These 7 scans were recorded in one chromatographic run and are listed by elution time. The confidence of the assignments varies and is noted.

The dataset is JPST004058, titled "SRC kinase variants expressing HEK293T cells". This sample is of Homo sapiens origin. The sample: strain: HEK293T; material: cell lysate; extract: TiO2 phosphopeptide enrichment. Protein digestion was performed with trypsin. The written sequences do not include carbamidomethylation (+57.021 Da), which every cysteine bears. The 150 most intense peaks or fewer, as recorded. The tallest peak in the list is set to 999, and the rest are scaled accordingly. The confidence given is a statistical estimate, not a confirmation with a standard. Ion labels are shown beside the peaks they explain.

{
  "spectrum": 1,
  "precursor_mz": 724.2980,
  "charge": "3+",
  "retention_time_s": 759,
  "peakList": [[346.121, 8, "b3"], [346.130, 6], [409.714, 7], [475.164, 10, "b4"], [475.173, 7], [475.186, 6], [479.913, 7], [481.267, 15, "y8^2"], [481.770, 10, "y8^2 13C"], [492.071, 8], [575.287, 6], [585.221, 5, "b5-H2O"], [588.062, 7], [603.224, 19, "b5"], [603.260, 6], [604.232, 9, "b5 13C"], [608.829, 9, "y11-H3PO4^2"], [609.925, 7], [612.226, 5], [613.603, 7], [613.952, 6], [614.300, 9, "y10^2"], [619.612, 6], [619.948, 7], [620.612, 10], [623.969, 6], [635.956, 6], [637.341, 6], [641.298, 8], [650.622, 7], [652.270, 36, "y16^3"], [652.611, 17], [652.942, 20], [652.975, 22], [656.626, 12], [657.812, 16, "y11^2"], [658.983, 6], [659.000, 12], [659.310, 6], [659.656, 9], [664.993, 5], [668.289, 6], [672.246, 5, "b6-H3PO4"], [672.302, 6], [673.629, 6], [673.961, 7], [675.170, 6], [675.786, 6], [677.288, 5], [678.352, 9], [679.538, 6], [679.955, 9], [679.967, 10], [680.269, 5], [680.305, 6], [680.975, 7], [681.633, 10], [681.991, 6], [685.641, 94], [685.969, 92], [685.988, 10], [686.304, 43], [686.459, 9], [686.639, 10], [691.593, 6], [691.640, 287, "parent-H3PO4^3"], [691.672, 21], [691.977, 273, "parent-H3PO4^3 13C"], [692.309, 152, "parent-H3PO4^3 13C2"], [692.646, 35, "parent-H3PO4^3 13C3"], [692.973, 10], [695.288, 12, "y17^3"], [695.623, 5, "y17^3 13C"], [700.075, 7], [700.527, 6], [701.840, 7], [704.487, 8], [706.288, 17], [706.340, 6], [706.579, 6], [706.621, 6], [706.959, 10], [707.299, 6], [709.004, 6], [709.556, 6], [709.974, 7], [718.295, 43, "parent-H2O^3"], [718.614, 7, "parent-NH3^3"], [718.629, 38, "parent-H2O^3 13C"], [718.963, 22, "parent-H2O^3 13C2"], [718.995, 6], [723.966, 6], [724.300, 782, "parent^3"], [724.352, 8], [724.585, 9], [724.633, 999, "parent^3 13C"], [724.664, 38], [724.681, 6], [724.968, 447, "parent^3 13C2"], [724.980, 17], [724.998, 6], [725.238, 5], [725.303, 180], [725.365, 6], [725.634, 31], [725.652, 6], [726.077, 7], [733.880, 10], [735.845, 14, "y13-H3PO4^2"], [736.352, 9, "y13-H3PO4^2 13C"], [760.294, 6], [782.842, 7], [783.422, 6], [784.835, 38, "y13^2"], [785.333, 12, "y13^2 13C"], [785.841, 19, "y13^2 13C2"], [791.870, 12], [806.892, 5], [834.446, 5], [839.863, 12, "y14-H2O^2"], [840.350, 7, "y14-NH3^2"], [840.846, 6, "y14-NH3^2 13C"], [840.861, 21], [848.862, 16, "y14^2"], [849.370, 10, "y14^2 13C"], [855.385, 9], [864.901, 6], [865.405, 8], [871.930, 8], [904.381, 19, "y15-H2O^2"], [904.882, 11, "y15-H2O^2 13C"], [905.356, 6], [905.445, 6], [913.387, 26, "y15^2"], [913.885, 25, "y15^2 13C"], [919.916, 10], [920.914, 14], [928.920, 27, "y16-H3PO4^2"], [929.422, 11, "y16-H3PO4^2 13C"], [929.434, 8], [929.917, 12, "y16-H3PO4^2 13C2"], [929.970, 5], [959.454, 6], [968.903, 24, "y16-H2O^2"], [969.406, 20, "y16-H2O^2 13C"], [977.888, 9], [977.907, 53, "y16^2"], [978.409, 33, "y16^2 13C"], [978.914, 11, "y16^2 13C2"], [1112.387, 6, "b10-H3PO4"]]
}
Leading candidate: SEEEQS[Phospho]SSS[Phospho]VKKDETNVK
Match probability: 35%
Runners-up: SEEEQSS[Phospho]SS[Phospho]VKKDETNVK, probability 35%; SEEEQSS[Phospho]S[Phospho]SVKKDETNVK, probability 5%; SEEEQS[Phospho]SS[Phospho]SVKKDETNVK, probability 5%
The fragments leave the site open.
Protein match: Heterogeneous nuclear ribonucleoproteins C1/C2 (HNRNPC, P07910)

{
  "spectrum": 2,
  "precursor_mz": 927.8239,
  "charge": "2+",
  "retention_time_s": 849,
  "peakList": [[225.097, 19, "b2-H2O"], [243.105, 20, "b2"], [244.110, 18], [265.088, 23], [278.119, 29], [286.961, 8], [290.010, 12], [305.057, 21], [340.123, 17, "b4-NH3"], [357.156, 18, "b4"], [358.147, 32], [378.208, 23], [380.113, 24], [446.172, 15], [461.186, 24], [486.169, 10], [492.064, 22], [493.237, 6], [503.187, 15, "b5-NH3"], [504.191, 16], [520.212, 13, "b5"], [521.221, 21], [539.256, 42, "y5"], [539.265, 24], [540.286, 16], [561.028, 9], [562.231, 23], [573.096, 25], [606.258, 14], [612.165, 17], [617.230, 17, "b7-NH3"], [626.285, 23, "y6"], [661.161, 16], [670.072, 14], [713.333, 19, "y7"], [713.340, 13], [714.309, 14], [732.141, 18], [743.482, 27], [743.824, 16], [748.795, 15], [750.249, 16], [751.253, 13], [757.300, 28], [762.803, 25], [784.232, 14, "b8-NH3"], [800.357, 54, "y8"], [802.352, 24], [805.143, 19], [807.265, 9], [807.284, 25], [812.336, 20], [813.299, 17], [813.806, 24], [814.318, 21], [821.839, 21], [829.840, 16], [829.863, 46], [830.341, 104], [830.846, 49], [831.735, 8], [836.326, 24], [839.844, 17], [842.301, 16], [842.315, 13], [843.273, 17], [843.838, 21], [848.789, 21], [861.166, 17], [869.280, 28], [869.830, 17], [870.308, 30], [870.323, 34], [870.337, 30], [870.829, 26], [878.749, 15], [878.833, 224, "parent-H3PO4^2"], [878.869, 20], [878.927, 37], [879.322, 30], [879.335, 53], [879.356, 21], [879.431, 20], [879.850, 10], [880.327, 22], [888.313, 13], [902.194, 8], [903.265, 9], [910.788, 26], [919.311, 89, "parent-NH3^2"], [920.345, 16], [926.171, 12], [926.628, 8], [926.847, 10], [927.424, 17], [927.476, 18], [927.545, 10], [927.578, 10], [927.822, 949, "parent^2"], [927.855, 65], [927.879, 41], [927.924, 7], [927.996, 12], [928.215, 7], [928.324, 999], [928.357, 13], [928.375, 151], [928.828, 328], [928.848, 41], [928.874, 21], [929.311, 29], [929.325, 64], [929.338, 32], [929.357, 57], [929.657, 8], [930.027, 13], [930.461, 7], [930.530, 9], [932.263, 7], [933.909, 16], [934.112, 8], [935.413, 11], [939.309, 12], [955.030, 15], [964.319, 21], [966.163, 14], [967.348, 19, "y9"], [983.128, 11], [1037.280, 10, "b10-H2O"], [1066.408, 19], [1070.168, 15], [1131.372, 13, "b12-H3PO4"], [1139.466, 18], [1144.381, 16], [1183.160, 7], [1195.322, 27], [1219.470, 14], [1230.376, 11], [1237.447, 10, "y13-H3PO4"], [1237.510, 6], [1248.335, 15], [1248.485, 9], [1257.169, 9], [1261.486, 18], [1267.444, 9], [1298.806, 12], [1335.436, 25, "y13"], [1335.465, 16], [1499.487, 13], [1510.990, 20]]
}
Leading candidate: NQGGYGGS[Phospho]SS[Phospho]SSSYGSGR
Match probability: 45%
Runners-up: NQGGYGGSS[Phospho]S[Phospho]SSSYGSGR, probability 35%
The fragments leave the site open.

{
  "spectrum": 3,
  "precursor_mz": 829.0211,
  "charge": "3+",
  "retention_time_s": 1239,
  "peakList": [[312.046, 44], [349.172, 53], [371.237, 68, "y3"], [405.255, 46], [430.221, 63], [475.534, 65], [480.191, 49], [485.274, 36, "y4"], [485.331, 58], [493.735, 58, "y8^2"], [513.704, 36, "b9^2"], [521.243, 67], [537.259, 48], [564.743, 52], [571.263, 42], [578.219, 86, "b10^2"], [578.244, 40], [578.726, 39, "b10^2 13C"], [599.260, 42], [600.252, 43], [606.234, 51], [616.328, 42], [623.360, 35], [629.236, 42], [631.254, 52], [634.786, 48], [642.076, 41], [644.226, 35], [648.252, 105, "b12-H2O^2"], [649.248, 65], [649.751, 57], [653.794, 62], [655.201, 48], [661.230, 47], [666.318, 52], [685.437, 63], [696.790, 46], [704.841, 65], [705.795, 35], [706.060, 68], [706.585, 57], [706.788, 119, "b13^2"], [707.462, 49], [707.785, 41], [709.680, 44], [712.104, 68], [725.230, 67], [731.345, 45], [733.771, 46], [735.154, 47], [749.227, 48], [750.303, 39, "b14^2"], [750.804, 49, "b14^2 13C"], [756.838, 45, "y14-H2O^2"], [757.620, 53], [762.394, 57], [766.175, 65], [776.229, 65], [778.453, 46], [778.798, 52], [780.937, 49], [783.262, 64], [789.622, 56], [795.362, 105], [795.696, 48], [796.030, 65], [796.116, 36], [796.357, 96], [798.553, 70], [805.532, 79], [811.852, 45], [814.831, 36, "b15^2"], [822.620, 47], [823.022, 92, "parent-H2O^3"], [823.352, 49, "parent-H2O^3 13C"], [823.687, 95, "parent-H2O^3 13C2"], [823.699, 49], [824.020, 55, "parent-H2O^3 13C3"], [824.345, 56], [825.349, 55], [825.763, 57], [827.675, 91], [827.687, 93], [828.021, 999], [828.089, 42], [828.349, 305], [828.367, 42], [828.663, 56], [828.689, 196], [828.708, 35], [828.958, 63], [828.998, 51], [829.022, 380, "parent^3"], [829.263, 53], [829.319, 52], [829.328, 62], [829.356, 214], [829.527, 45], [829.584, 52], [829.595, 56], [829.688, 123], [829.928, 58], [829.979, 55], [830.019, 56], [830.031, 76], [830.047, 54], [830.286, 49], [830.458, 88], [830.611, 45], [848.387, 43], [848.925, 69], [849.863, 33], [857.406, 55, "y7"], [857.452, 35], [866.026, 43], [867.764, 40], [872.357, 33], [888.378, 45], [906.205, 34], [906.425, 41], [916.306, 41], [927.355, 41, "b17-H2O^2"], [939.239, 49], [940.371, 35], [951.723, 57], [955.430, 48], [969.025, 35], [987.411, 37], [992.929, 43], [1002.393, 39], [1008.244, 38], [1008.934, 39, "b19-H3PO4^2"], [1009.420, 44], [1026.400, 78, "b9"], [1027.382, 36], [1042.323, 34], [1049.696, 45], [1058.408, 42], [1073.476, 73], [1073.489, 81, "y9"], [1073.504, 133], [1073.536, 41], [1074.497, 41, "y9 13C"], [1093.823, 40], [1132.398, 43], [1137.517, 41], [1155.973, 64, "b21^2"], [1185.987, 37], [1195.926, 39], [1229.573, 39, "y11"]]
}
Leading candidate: S[Phospho]REQSSEAAETGVSENEENPVR
Match probability: 50%
Runners-up: SREQSS[Phospho]EAAETGVSENEENPVR, probability 20%; SREQS[Phospho]SEAAETGVSENEENPVR, probability 20%
The fragments leave the site open.
Protein match: Sister chromatid cohesion protein PDS5 homolog A (PDS5A, Q29RF7)

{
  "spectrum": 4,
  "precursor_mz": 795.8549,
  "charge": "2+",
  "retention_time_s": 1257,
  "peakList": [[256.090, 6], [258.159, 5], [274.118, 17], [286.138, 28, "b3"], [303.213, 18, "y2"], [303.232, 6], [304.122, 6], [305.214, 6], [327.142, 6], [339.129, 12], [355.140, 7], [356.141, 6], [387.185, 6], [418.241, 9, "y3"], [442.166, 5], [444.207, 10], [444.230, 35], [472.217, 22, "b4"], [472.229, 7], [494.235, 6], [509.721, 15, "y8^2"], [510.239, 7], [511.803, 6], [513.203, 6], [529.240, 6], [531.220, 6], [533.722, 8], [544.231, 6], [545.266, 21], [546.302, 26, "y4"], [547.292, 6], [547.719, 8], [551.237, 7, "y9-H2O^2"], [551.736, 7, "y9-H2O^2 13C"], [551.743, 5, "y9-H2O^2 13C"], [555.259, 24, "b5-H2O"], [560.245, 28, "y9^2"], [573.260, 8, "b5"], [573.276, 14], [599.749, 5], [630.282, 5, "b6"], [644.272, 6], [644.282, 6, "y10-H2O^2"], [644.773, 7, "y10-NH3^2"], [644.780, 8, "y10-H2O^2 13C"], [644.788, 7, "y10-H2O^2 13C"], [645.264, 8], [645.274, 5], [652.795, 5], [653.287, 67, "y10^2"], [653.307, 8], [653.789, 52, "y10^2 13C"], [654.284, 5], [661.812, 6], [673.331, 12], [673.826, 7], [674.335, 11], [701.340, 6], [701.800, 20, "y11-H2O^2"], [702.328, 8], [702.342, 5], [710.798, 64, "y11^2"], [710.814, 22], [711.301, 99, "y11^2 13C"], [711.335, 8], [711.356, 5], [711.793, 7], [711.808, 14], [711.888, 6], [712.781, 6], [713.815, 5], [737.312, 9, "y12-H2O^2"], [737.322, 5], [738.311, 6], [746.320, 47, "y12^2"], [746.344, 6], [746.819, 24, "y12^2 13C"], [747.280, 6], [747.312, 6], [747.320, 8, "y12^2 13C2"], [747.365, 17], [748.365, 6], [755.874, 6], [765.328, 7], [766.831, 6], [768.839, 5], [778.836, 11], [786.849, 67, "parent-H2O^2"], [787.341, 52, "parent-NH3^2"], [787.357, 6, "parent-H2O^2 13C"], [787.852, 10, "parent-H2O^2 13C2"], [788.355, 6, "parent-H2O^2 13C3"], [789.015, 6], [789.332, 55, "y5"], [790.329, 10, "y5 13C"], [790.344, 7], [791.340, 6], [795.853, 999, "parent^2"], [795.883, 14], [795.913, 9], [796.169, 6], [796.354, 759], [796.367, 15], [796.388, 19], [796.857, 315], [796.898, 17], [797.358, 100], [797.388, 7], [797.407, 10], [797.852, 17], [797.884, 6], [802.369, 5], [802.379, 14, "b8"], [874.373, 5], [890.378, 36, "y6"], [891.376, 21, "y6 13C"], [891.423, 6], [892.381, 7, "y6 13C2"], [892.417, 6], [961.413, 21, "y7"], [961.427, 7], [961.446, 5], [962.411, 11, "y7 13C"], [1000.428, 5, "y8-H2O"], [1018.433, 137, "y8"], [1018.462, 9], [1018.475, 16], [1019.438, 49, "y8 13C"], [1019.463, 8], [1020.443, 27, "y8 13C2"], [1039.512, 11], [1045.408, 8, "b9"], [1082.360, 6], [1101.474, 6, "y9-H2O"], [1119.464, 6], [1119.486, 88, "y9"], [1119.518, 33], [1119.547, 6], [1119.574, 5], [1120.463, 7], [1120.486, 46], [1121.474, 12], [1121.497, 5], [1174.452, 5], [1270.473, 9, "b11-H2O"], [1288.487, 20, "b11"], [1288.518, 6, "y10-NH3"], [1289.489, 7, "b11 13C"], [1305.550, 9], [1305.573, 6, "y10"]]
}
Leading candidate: VADWTGATY[Phospho]QDKR
Match probability: 99%
Theoretical neutral mass: 1589.6875 Da; Bond coverage: 11 of 12; Protein match: Eukaryotic translation initiation factor 3 subunit D (EIF3D, O15371); Stretches of unproven order: K12-R13

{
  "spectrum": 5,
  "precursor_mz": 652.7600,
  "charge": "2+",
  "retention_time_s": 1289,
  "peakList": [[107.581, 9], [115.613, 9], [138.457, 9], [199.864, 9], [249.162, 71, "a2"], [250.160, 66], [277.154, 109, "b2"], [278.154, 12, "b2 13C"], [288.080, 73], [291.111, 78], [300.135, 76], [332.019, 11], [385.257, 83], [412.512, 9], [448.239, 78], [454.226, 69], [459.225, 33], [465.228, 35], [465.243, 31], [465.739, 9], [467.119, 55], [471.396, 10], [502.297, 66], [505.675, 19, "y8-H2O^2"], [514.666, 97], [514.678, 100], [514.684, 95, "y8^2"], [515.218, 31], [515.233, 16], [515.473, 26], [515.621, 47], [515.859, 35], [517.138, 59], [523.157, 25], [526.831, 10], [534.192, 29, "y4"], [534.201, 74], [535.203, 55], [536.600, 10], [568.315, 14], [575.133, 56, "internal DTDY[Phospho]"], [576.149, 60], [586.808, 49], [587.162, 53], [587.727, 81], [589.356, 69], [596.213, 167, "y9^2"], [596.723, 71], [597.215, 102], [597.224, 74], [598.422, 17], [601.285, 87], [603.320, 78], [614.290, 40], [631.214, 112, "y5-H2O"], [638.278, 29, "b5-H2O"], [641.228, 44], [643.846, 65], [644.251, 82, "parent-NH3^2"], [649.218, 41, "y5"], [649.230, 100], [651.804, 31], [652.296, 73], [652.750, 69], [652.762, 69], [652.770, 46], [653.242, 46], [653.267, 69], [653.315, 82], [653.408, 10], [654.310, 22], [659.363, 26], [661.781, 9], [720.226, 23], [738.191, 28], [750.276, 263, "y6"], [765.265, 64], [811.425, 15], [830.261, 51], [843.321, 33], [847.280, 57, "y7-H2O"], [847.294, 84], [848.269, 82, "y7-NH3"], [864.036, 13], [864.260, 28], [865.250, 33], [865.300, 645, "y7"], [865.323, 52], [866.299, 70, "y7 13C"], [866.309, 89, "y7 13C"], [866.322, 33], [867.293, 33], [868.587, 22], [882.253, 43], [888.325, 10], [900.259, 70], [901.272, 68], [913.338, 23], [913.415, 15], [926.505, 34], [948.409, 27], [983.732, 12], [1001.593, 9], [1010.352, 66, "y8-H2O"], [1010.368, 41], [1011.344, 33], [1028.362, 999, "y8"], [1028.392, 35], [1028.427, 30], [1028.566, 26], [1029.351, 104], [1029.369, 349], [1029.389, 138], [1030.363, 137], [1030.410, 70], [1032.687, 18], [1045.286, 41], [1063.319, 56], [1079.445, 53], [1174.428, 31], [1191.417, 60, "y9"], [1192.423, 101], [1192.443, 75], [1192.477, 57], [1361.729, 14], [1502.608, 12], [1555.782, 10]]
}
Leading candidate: LYYDTDY[Phospho]GSK
Match probability: 99%
Theoretical neutral mass: 1303.5010 Da; Bond coverage: 6 of 9; Protein match: Something about silencing protein 10 (UTP3, Q9NQZ2); Stretches of unproven order: Y7-K10

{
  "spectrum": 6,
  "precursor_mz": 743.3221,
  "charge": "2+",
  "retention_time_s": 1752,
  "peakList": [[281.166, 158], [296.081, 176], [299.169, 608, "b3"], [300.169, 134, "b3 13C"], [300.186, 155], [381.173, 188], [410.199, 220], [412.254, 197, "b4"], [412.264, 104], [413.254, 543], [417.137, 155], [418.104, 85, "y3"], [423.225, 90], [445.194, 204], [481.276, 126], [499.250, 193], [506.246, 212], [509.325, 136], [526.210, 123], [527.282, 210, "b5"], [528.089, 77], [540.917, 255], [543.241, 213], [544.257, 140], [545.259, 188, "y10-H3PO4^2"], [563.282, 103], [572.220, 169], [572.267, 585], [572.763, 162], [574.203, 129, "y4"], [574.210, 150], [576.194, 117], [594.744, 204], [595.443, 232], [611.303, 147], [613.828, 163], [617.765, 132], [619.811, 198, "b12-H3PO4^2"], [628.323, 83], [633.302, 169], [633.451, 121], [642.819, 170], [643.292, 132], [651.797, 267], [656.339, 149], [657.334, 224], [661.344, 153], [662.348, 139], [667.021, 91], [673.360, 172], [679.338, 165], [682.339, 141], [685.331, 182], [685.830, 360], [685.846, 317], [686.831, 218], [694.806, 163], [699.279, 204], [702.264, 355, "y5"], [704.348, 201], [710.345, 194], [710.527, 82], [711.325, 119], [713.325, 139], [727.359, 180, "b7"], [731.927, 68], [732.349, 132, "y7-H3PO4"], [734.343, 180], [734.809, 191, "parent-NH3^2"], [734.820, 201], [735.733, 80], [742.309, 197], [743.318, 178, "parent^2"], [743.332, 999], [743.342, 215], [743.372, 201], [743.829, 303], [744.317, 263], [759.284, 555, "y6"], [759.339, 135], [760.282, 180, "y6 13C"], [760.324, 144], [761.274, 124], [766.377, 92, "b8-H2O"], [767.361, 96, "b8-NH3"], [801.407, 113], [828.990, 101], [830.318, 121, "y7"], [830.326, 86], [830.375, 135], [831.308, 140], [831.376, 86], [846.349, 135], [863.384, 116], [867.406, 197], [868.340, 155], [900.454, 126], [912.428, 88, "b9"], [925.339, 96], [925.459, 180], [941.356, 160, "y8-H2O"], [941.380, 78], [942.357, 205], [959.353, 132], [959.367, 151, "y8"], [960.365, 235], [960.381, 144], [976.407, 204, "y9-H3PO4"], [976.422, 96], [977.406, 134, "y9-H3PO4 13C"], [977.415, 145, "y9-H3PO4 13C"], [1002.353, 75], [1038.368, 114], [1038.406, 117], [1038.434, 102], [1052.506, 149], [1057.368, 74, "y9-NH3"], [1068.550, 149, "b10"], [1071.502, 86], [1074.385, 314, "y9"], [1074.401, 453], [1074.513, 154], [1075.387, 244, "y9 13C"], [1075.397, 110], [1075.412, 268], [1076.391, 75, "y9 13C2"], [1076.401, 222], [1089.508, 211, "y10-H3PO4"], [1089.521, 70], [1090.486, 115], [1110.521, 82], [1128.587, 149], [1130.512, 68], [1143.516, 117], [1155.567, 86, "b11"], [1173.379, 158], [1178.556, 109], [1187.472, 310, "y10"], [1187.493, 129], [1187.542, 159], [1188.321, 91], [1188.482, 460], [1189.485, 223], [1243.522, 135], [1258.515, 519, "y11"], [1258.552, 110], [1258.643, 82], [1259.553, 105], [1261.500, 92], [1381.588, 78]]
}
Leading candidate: NLALDEAGQRST[Phospho]M
Match probability: 50%
Runners-up: NLALDEAGQRS[Phospho]TM, probability 45%
The fragments leave the site open.
Protein match: Plasma membrane ascorbate-dependent reductase CYBRD1 (CYBRD1, Q53TN4)

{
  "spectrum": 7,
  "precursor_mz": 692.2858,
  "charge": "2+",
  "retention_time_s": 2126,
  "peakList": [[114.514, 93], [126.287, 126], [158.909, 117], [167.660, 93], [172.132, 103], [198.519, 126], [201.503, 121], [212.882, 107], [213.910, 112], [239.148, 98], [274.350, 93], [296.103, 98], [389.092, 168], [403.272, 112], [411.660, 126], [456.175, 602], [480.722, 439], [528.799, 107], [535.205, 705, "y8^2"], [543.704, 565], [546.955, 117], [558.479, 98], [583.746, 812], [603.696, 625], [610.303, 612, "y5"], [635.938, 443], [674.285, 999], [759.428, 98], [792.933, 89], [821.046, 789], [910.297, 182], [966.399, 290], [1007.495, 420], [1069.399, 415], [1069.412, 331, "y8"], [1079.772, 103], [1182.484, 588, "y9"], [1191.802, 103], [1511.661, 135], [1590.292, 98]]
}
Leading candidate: NSLESY[Phospho]AFNMK
Match probability: 65%
Runners-up: NSLES[Phospho]YAFNMK, probability 20%
The fragments leave the site open.
Protein match: Heat shock cognate 71 kDa protein (HSPA8, P11142)